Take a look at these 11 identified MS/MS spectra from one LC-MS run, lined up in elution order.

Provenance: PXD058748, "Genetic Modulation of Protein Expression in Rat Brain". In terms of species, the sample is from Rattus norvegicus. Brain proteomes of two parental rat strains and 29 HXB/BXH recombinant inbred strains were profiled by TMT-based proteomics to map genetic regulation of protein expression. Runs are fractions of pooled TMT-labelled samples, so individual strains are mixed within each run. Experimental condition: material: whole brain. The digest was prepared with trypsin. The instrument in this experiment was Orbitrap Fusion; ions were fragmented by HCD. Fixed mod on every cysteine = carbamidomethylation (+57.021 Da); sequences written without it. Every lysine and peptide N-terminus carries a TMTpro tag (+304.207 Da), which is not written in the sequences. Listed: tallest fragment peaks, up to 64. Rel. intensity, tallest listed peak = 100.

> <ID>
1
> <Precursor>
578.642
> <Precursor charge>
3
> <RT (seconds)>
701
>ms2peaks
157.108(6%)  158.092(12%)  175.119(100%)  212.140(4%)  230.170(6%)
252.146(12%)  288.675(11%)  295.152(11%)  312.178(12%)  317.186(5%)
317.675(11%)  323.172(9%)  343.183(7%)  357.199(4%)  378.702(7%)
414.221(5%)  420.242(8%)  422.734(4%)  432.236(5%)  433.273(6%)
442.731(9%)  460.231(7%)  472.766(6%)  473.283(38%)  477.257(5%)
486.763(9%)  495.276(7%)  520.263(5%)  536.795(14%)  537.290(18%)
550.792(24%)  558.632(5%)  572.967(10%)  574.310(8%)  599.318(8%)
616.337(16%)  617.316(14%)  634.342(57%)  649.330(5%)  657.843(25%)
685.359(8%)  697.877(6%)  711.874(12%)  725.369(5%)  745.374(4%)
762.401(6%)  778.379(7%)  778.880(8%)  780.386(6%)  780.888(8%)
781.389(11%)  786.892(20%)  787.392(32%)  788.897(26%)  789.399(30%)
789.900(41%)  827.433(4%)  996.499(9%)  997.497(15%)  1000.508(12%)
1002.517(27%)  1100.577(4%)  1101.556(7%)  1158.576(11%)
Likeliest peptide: DRGPGGQQPPQHR, 99%
Chemical formula: C66[13C]7H117N25[15N]2O22
Monoisotopic mass: 1732.9042 Da
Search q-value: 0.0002
Peak assignments: 157.108 = y1-H2O | 158.092 = y1-NH3 | 175.119 = y1 | 288.675 = b2++ | 295.152 = y2-NH3 | 312.178 = y2 | 317.186 = b3++ | 317.675 = y5++ | 323.172 = QPP internal | 357.199 = b4-NH3++ | 414.221 = b6-NH3++ | 420.242 = b1 | 422.734 = b6++ | 460.231 = PPQH internal | 486.763 = b7++ | 520.263 = y4-NH3 | 537.290 = y4 | 550.792 = b8++ | 572.967 = parent-NH3+++ | 599.318 = b9++ | 616.337 = b3-NH3 | 617.316 = y5-NH3 | 634.342 = y5 | 649.330 = y12-NH3++ | 657.843 = y12++ | 711.874 = b11++ | 745.374 = y6-NH3 | 762.401 = y6 | 827.433 = b6-NH3 | 1100.577 = b8 | 1101.556 = y10 | 1158.576 = y11

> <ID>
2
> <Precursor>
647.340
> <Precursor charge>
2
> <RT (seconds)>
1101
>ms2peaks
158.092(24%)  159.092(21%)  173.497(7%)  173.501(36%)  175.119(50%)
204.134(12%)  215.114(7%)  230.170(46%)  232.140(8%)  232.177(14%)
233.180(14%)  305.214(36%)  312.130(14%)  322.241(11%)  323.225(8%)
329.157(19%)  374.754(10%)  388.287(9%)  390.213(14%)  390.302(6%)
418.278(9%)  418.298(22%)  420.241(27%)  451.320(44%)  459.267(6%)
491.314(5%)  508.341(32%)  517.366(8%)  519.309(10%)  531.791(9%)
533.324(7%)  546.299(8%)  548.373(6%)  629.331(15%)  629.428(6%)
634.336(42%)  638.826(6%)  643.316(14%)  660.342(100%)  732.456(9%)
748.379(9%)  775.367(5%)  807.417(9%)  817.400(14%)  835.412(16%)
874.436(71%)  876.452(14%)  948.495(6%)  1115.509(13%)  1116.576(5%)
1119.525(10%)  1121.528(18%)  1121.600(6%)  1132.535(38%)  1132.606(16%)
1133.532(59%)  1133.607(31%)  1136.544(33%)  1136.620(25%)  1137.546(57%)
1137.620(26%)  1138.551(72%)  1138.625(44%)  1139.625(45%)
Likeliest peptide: DVDNSLNGR, 99%
Chemical formula: C46[13C]7H89N15[15N]2O20
Monoisotopic mass: 1292.6645 Da
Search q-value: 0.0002
Peak assignments: 158.092 = y1-NH3 | 175.119 = y1 | 215.114 = y2-NH3 | 232.140 = y2 | 305.214 = tag ion | 329.157 = y3-NH3 | 420.241 = b1 | 459.267 = y4 | 491.314 = a2 | 519.309 = b2 | 546.299 = y5 | 634.336 = b3 | 638.826 = parent-NH3++ | 643.316 = y6-NH3 | 660.342 = y6 | 748.379 = b4 | 775.367 = y7 | 807.417 = a5 | 817.400 = b5-H2O | 835.412 = b5 | 874.436 = y8 | 948.495 = b6

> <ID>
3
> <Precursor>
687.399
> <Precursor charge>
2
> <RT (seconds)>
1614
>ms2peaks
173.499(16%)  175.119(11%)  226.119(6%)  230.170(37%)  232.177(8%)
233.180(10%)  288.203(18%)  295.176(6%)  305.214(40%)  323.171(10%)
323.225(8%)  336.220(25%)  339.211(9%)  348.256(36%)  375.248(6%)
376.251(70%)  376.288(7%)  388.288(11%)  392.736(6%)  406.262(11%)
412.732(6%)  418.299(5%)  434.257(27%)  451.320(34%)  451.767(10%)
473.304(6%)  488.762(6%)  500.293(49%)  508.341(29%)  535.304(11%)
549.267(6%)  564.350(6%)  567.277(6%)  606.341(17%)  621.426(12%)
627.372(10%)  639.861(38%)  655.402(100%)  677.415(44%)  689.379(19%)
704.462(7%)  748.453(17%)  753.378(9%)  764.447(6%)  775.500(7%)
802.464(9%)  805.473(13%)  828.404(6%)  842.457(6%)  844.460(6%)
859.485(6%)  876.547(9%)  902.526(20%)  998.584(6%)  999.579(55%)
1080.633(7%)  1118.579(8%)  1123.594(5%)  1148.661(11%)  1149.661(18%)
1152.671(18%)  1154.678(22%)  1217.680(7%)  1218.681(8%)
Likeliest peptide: ETAM(+15.99)IGK, 90%
Chemical formula: C47[13C]14H106N10[15N]4O18S
Monoisotopic mass: 1372.7881 Da
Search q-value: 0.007
Peak assignments: 305.214 = tag ion | 406.262 = a1 | 434.257 = b1 | 451.320 = y1 | 508.341 = y2 | 535.304 = b2 | 606.341 = b3 | 621.426 = y3 | 655.402 = parent-CH4SO++ | 689.379 = b4-CH4SO | 704.462 = y4-CH4SO | 753.378 = b4 | 775.500 = y5-CH4SO | 802.464 = b5-CH4SO | 859.485 = b6-CH4SO | 876.547 = y6-CH4SO

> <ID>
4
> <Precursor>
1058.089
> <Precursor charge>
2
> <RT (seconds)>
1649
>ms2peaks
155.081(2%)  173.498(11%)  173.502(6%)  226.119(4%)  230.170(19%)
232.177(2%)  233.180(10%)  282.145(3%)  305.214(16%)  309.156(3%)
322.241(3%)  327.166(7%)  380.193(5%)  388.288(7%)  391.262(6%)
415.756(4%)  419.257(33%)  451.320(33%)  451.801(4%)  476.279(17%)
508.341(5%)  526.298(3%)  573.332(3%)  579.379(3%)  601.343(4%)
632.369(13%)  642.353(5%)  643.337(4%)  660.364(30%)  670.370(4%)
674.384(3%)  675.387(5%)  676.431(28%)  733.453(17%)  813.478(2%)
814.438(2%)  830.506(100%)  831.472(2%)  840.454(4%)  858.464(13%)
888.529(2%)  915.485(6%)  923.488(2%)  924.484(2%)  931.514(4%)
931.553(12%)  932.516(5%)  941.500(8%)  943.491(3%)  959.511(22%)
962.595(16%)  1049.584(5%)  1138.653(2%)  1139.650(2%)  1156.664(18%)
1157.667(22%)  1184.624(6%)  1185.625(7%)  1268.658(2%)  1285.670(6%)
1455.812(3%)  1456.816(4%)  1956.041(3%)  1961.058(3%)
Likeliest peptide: NGPSPTTPQTPGPQK, 99%
Chemical formula: C80[13C]14H153N21[15N]4O29
Monoisotopic mass: 2114.1617 Da
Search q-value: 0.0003
Peak assignments: 155.081 = GP internal | 226.119 = PQ internal | 282.145 = PSP internal | 305.214 = tag ion | 309.156 = TPQ-H2O internal | 327.166 = TPQ internal | 380.193 = PGPQ internal | 391.262 = a1 | 419.257 = b1 | 451.320 = y1 | 476.279 = b2 | 573.332 = b3 | 579.379 = y2 | 632.369 = a4 | 642.353 = b4-H2O | 643.337 = b4-NH3 | 660.364 = b4 | 676.431 = y3 | 733.453 = y4 | 813.478 = y5-NH3 | 830.506 = y5 | 840.454 = b6-H2O | 858.464 = b6 | 931.514 = a7 | 931.553 = y6 | 941.500 = b7-H2O | 959.511 = b7 | 1049.584 = parent-NH3++ | 1138.653 = y8-H2O | 1139.650 = y8-H2O isotope | 1156.664 = y8 | 1157.667 = y8 isotope | 1184.624 = b9 | 1185.625 = b9 isotope | 1285.670 = b10 | 1455.812 = y11 | 1456.816 = y11 isotope

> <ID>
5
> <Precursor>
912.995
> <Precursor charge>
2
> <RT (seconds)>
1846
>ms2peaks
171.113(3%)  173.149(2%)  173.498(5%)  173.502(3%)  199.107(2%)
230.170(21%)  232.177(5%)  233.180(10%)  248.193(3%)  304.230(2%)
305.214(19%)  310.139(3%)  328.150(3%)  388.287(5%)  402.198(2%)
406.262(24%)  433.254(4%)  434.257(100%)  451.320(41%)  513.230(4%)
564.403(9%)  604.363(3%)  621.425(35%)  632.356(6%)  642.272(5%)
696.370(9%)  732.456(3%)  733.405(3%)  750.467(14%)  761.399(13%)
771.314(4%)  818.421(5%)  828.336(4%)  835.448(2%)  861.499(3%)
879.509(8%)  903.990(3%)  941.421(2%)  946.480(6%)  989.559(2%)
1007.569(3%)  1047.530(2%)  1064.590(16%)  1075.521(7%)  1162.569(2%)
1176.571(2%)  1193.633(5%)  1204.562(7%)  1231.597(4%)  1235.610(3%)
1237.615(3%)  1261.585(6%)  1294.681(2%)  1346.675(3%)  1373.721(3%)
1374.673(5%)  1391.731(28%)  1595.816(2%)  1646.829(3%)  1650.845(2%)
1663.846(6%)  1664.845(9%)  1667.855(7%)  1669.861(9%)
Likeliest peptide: EPTEGQEEGLK, 99%
Chemical formula: C66[13C]14H131N15[15N]4O28
Monoisotopic mass: 1823.9762 Da
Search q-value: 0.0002
Peak assignments: 171.113 = GL internal | 199.107 = PT internal | 305.214 = tag ion | 310.139 = PTE-H2O internal | 328.150 = PTE internal | 406.262 = a1 | 434.257 = b1 | 451.320 = y1 | 513.230 = PTEGQ internal | 564.403 = y2 | 604.363 = a3 | 621.425 = y3 | 632.356 = b3 | 642.272 = PTEGQE internal | 696.370 = y10++ | 732.456 = y4-H2O | 733.405 = a4 | 750.467 = y4 | 761.399 = b4 | 818.421 = b5 | 861.499 = y5-H2O | 879.509 = y5 | 903.990 = parent-H2O++ | 946.480 = b6 | 989.559 = y6-H2O | 1007.569 = y6 | 1047.530 = a7 | 1064.590 = y7 | 1075.521 = b7 | 1176.571 = a8 | 1193.633 = y8 | 1204.562 = b8 | 1261.585 = b9 | 1294.681 = y9 | 1346.675 = a10 | 1373.721 = y10-H2O | 1374.673 = b10 | 1391.731 = y10

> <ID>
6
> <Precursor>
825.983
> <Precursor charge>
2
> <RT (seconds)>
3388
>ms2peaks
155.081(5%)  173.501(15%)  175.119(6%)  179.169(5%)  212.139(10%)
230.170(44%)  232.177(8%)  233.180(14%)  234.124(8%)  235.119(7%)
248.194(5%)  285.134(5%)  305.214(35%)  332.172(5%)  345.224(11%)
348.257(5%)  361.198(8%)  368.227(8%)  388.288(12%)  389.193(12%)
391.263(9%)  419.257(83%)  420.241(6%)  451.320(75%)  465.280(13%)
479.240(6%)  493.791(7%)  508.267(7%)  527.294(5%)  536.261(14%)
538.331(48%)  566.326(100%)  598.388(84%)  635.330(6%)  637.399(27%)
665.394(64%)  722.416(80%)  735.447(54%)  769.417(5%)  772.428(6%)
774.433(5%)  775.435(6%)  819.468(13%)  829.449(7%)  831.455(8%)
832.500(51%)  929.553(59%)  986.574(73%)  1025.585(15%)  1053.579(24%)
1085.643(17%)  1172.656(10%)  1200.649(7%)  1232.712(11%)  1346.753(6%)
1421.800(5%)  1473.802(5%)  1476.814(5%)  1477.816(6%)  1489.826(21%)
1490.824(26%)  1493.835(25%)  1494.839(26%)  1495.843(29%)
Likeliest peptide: NFVGPPHFK, 99%
Chemical formula: C67[13C]14H121N15[15N]4O17
Monoisotopic mass: 1649.9539 Da
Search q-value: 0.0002
Peak assignments: 155.081 = GP internal | 235.119 = PH internal | 285.134 = HF internal | 305.214 = tag ion | 332.172 = PPH internal | 389.193 = GPPH internal | 391.263 = a1 | 419.257 = b1 | 451.320 = y1 | 465.280 = y5++ | 479.240 = PPHF internal | 493.791 = y6++ | 527.294 = b7++ | 538.331 = a2 | 566.326 = b2 | 598.388 = y2 | 637.399 = a3 | 665.394 = b3 | 722.416 = b4 | 735.447 = y3 | 819.468 = b5 | 832.500 = y4 | 929.553 = y5 | 986.574 = y6 | 1025.585 = a7 | 1053.579 = b7 | 1085.643 = y7 | 1172.656 = a8 | 1200.649 = b8 | 1232.712 = y8

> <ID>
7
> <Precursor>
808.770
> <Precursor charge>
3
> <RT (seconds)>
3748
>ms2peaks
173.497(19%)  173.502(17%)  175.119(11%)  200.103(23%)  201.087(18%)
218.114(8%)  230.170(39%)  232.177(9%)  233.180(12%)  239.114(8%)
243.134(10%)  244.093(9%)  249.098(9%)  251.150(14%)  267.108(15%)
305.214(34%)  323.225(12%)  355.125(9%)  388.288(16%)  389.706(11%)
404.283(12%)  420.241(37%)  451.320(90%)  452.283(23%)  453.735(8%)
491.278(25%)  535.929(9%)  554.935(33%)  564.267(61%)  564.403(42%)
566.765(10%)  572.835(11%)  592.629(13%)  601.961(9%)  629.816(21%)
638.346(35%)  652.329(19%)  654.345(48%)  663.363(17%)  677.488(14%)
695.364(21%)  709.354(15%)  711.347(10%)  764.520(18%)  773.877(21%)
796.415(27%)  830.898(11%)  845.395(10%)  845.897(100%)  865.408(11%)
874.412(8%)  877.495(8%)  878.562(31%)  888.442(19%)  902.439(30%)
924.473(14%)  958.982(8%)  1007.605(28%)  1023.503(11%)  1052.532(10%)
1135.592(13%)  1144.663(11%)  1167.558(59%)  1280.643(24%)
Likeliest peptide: DAFGTQQDLHENSLLK, 99%
Chemical formula: C94[13C]14H172N24[15N]4O34
Monoisotopic mass: 2423.2942 Da
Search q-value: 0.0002
Peak assignments: 239.114 = HE-CO internal | 244.093 = QD internal | 249.098 = HE-H2O internal | 251.150 = LH internal | 267.108 = HE internal | 305.214 = tag ion | 420.241 = b1 | 451.320 = y1 | 491.278 = b2 | 564.403 = y2 | 572.835 = y7++ | 638.346 = b3 | 677.488 = y3 | 695.364 = b4 | 709.354 = b10++ | 764.520 = y4 | 773.877 = b11++ | 796.415 = b5 | 830.898 = b12++ | 865.408 = b13-H2O++ | 874.412 = b13++ | 878.562 = y5 | 924.473 = b6 | 1007.605 = y6 | 1052.532 = b7 | 1144.663 = y7 | 1167.558 = b8 | 1280.643 = b9

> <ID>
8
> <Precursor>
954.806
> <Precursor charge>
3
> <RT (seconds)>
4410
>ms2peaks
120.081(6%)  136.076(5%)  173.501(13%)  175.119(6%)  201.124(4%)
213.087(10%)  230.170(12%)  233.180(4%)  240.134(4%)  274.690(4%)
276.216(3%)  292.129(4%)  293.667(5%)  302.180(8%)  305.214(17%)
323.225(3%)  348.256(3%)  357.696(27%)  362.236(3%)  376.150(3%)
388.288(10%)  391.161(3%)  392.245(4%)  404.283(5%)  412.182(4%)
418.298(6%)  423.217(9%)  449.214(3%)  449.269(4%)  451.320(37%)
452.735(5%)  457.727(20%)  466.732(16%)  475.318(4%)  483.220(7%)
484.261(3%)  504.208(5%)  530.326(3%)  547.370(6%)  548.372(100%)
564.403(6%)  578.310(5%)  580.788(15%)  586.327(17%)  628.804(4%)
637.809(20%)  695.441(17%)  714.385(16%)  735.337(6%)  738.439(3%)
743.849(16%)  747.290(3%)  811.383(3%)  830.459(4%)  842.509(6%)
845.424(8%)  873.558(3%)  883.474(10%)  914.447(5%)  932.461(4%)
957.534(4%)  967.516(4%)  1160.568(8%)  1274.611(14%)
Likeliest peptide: GSHQMSLDNPDYQQDFFPK, 99%
Chemical formula: C115[13C]14H190N28[15N]4O39S
Monoisotopic mass: 2861.3940 Da
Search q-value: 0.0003
Peak assignments: 120.081 = F immonium | 136.076 = Y immonium | 201.124 = SL internal | 213.087 = PD internal | 274.690 = y2++ | 292.129 = YQ internal | 293.667 = b3++ | 305.214 = tag ion | 357.696 = b4++ | 362.236 = b1 | 376.150 = PDY internal | 391.161 = QDF internal | 423.217 = b5++ | 449.269 = b2 | 451.320 = y1 | 457.727 = b6-H2O++ | 466.732 = b6++ | 504.208 = PDYQ internal | 548.372 = y2 | 580.788 = b8++ | 586.327 = b3 | 628.804 = b9-H2O++ | 637.809 = b9++ | 695.441 = y3 | 714.385 = b4 | 735.337 = b11-NH3++ | 743.849 = b11++ | 747.290 = PDYQQD internal | 842.509 = y4 | 845.424 = b5 | 914.447 = b6-H2O | 932.461 = b6 | 957.534 = y5 | 1160.568 = b8 | 1274.611 = b9

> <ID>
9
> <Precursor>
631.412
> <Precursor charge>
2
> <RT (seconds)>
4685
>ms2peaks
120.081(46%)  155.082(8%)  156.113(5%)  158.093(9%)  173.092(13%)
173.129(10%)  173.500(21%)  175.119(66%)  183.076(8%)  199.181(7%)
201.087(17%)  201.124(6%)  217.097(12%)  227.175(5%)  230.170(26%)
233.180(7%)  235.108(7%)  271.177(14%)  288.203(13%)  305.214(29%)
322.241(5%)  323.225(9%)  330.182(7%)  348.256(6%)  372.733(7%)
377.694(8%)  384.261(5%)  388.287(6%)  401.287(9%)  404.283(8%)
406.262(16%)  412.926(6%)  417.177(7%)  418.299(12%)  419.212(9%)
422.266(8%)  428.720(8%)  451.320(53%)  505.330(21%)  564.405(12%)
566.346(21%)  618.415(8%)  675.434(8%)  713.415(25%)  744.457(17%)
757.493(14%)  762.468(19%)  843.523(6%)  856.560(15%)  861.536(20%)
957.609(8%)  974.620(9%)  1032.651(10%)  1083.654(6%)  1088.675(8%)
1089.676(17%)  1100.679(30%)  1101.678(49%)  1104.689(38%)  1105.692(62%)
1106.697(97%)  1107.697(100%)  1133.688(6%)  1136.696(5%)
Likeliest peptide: TVIGSVLLR, 99%
Chemical formula: C51[13C]7H105N13[15N]2O15
Monoisotopic mass: 1260.8090 Da
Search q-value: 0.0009
Peak assignments: 158.093 = y1-NH3 | 175.119 = y1 | 271.177 = y2-NH3 | 288.203 = y2 | 305.214 = tag ion | 384.261 = y3-NH3 | 401.287 = y3 | 406.262 = b1 | 505.330 = b2 | 618.415 = b3 | 675.434 = b4 | 744.457 = b5-H2O | 757.493 = y7 | 762.468 = b5 | 843.523 = b6-H2O | 856.560 = y8 | 861.536 = b6 | 974.620 = b7

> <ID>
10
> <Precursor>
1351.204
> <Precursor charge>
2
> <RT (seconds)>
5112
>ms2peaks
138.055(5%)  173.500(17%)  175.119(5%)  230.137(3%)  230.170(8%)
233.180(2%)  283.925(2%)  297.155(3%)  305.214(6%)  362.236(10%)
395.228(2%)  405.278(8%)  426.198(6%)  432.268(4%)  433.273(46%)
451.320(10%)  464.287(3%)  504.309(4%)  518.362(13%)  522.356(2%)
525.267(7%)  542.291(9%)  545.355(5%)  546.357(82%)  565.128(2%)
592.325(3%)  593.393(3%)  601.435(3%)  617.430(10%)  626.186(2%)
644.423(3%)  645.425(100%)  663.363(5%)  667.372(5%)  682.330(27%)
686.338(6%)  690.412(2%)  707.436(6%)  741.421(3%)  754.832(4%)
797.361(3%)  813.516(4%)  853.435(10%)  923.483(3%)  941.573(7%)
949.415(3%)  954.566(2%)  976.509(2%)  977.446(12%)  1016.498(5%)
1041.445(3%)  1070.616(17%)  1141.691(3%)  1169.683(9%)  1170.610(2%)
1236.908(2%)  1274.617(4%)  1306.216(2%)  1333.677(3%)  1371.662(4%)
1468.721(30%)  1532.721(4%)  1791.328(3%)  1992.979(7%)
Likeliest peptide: GAIVPAQEVPPPTVPM(+15.99)DYSWAR, 99%
Chemical formula: C117[13C]7H190N28[15N]2O35S
Monoisotopic mass: 2700.3906 Da
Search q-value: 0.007
Peak assignments: 175.119 = y1 | 297.155 = PAQ internal | 305.214 = tag ion | 362.236 = b1 | 395.228 = PPTV internal | 405.278 = a2 | 426.198 = PAQE internal | 433.273 = b2 | 518.362 = a3 | 525.267 = PAQEV internal | 546.357 = b3 | 617.430 = a4 | 645.425 = b4 | 682.330 = y5 | 797.361 = y6 | 813.516 = b6 | 941.573 = b7 | 977.446 = y8-CH4SO | 1041.445 = y8 | 1070.616 = b8 | 1141.691 = a9 | 1169.683 = b9 | 1274.617 = y11-CH4SO | 1371.662 = y12-CH4SO | 1468.721 = y13-CH4SO | 1532.721 = y13 | 1992.979 = y18-CH4SO

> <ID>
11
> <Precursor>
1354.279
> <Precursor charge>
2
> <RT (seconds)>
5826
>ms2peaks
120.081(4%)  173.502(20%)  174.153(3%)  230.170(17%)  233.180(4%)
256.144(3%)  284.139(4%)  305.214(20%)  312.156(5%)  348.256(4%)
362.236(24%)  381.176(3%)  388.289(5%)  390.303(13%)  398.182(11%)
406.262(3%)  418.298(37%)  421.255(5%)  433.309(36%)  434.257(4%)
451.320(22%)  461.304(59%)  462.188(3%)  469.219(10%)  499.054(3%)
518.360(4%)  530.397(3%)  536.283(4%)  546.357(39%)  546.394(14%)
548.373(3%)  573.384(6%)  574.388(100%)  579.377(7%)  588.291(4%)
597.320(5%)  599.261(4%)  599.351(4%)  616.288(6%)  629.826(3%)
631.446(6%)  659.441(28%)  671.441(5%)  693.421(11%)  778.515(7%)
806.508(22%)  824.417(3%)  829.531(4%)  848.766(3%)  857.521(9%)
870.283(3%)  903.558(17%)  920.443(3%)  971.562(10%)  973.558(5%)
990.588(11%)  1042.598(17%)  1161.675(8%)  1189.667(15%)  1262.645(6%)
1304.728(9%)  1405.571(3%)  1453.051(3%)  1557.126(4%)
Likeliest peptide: IQIFPVDSAIDTISPLNQK, 99%
Chemical formula: C111[13C]14H205N25[15N]4O36
Monoisotopic mass: 2706.5453 Da
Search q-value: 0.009
Peak assignments: 120.081 = F immonium | 305.214 = tag ion | 312.156 = PVD internal | 390.303 = a1 | 418.298 = b1 | 433.309 = y1-H2O | 451.320 = y1 | 518.360 = a2 | 546.357 = b2 | 579.377 = y2 | 631.446 = a3 | 659.441 = b3 | 693.421 = y3 | 778.515 = a4 | 806.508 = b4 | 903.558 = b5 | 973.558 = y6-NH3 | 990.588 = y6